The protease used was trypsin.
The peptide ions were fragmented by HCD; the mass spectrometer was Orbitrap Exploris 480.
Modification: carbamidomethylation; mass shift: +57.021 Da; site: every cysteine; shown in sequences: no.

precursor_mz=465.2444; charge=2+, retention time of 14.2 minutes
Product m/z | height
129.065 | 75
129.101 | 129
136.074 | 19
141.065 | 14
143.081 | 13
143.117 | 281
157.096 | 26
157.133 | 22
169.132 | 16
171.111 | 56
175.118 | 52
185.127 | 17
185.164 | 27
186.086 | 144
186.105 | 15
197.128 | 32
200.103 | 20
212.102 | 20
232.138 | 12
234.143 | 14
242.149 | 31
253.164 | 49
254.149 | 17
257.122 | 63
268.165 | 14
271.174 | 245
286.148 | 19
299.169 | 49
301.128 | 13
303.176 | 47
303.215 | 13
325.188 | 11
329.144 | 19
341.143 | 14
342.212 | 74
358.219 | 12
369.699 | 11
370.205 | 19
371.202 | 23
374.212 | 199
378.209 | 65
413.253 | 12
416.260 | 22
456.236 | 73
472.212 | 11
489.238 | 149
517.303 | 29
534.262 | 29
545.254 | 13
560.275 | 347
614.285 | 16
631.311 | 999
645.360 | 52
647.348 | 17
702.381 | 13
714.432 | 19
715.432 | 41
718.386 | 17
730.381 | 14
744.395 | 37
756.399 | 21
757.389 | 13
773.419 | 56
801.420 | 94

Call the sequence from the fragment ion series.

The precursor has m/z 465.2444 and charge 2+, which gives a neutral mass of 928.474 Da.

y series, read from the C-terminus, starting from water plus a proton (19.018):
y1 175.118: +156.100 = R
y2 232.138: +57.020 = G
y3 303.176: +71.038 = A
y4 374.212: +71.036 = A
y5 489.238: +115.026 = D
y6 560.275: +71.037 = A
y7 631.311: +71.036 = A
y8 744.395: +113.084 = L/I
y9 801.420: +57.025 = G
The last y ion falls 128.06 short of MH+, which corresponds to a mass that would fit Q, or A + G

We read the b series from the N-terminus, starting from a proton (1.007):
b? 129.065: +128.058 = a mass that would fit Q, or A + G
b? 186.086: +57.021 = G
b? 299.169: +113.083 = L/I
b? 370.205: +71.036 = A

Combined: {128.058}GLAADAAGR. These steps give only the mass of each gap. Any L could be I.

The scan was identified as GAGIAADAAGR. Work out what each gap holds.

128.058 = GA (calculated 128.059)
Whole peptide: calculated 928.473 Da, measured 928.474.

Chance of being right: 99%
Interpreted peaks:
175.118: y1 +R
232.138: y2 +G
303.176: y3 +A
374.212: y4 +A
489.238: y5 +D
560.275: y6 +A
631.311: y7 +A
744.395: y8 +I
801.420: y9 +G
129.065: b2 +GA
186.086: b3 +G
299.169: b4 +I
370.205: b5 +A
286.148: y3-NH3
472.212: y5-NH3
614.285: y7-NH3
271.174: a4
342.212: a5
456.236: prec-H2O 2+
143.081: int. AA
143.117: int. GI-CO
157.133: int. IA-CO
171.111: int. GI
185.127: int. IA
200.103: int. AAG
242.149: int. AGI
329.144: int. AADA